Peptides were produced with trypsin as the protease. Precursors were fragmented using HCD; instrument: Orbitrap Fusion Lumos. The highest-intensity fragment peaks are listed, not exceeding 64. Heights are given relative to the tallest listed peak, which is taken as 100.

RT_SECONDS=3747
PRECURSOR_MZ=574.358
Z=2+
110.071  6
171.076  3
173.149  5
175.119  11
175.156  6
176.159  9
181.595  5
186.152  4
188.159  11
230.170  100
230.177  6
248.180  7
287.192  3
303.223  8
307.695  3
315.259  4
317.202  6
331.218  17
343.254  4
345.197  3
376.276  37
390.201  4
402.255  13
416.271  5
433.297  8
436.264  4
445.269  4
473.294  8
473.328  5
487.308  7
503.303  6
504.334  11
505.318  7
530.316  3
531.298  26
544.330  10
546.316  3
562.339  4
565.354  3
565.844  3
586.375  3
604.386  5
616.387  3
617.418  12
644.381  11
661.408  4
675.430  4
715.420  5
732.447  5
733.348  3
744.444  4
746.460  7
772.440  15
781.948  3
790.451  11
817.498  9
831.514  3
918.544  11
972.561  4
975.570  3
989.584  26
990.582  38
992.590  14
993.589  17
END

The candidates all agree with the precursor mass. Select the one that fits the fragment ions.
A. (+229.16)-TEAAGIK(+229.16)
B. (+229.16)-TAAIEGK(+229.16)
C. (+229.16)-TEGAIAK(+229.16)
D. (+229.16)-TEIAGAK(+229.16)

(B)
Counting the matched b and y ions gives 6 for A, 12 for B, 4 for C and 6 for D.

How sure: near certain
Annotation: whole tag (230.170), a(1) (303.223), b(1) (331.218), y(1) (376.276), b(2) (402.255), y(2)-NH3 (416.271), y(2) (433.297), b(3) (473.294), y(3)-H2O (544.330), y(3) (562.339), parent-H2O^2 (565.354), parent-NH3^2 (565.844), b(4) (586.375), y(4) (675.430), b(5) (715.420), a(6) (744.444), y(5) (746.460), b(6) (772.440), y(6) (817.498)